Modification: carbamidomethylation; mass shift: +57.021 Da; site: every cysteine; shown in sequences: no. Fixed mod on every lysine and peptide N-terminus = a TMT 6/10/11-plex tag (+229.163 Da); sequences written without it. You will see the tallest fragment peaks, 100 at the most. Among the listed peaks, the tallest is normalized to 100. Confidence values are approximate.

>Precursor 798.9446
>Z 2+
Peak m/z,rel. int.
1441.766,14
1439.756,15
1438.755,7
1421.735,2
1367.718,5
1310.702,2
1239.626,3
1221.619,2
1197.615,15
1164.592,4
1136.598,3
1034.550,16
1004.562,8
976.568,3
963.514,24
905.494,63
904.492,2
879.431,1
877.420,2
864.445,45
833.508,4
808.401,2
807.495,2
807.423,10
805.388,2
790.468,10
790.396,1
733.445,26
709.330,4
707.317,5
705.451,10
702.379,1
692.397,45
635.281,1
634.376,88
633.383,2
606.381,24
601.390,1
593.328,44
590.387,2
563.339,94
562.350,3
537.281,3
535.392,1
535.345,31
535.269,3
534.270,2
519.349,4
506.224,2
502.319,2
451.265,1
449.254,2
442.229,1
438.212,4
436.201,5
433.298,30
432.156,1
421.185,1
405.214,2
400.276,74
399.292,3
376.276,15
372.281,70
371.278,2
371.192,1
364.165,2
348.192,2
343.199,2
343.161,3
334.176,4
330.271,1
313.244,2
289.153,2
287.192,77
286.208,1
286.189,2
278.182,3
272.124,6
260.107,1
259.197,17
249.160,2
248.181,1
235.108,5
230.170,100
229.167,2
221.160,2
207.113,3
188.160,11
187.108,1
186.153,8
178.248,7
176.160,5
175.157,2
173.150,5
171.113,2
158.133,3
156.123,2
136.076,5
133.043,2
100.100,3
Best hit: GIYAVGDVCGK
Chance of being right: 99%
Modifications: only the fixed ones; Theoretical neutral mass: 1595.8747 Da; Intensity explained: 84%; From protein: Glutathione reductase, mitochondrial (GSR, P00390); Residues: 369-379; Species: Homo sapiens; Order not fixed by the main ion series: none
Identified fragments:
ion	m/z
intact tag	230.17
b3	563.34
b4	634.38
b1	287.19
b2	400.28
a2	372.28
b7	905.49
y6	864.45
y4	692.40
y3	593.33
a3	535.35
y2	433.30
b5	733.45
a4	606.38
y7	963.51
a1	259.20
y8	1034.55
y1	376.28
y9	1197.62
a5	705.45
y5	807.42
b6	790.47
b8	1004.56
internal VGD	272.12
imm. Y	136.08
internal YA	235.11
b9	1164.59
internal YAV	334.18
internal AVGD	343.16
a9	1136.60
a8	976.57
internal YA-28	207.11
imm. C(cam)	133.04
internal AV	171.11
internal IYA	348.19
y10	1310.70
b10	1221.62
y5-17	790.40
internal GDVC	432.16
internal VC	260.11
internal VGDV	371.19

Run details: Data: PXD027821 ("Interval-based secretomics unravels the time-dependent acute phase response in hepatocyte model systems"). Sample source (organism): Homo sapiens. Sample details: material: secretome (cell culture supernatant). The sample was digested using trypsin. Instrument | Q Exactive.